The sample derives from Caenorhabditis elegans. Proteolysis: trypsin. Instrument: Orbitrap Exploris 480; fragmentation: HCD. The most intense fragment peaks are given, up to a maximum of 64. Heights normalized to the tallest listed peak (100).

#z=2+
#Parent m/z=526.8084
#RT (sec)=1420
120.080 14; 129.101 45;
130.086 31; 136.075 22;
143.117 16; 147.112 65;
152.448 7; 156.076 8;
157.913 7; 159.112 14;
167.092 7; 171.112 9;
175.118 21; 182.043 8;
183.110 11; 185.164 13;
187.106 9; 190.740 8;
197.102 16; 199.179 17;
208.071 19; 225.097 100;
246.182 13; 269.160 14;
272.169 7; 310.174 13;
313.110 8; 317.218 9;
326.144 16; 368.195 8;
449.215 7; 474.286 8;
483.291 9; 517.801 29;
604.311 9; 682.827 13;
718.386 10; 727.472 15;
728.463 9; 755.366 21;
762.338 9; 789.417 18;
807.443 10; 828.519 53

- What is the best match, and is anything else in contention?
  SHTLSPLAVK (near certain)

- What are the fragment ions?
  225.097 is b2+; 147.112 is y1+; 828.519 is y8+; 129.101 is y1-H2O+; 130.086 is y1-NH3+; 517.801 is precursor-H2O++; 789.417 is b8-H2O+; 197.102 is a2+; 143.117 is AV-CO internal; 326.144 is b3+; 727.472 is y7+; 246.182 is y2+; 807.443 is b8+; 718.386 is b7-H2O+; 171.112 is AV internal; 317.218 is y3+; 483.291 is y9++; 474.286 is y9-H2O++

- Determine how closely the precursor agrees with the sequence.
  The theoretical value, m/z 526.8086, yields a relative error of -0.3 ppm.

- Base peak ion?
  What appears at m/z 225.097 is b2+, namely the first 2 residues (SH), charge 1+.